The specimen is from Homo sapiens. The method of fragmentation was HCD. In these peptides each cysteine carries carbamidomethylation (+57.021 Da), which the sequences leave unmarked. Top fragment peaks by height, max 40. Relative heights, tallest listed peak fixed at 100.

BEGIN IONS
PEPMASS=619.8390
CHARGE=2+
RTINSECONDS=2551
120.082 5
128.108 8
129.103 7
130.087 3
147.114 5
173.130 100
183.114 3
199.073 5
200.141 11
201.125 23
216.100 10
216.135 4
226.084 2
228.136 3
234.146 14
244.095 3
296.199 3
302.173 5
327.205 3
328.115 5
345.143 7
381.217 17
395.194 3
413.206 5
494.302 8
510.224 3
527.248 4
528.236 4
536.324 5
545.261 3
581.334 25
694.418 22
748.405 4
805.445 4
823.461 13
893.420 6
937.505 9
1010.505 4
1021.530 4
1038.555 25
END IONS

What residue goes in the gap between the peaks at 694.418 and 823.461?
Delta = 129.043; match: glutamate (E) (residue mass 129.043).

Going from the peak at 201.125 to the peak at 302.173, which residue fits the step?
Spacing 101.048 -> threonine (T), residue mass 101.048.

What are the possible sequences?
SITNELSLFSK
Assignment confidence: 0.99
Other contenders: none in contention

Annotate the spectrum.
173.130 → a_2
1038.555 → y_9
581.334 → y_5
201.125 → b_2
694.418 → y_6
381.217 → y_3
234.146 → y_2
823.461 → y_7
216.100 → internal-TN
937.505 → y_8
494.302 → y_4
129.103 → y_1-18
345.143 → internal-TNE
147.114 → y_1
120.082 → immonium F
302.173 → b_3
1021.530 → y_9-17
528.236 → b_5-17
216.135 → y_2-18
805.445 → y_7-18
527.248 → b_5-18
130.087 → y_1-17
244.095 → internal-NE
545.261 → b_5
183.114 → b_2-18
226.084 → internal-NE-18

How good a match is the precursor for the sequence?
Expected m/z 619.8350; deviation +6.5 ppm.

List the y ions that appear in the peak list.
y1, y2, y3, y4, y5, y6, y7, y8 and y9.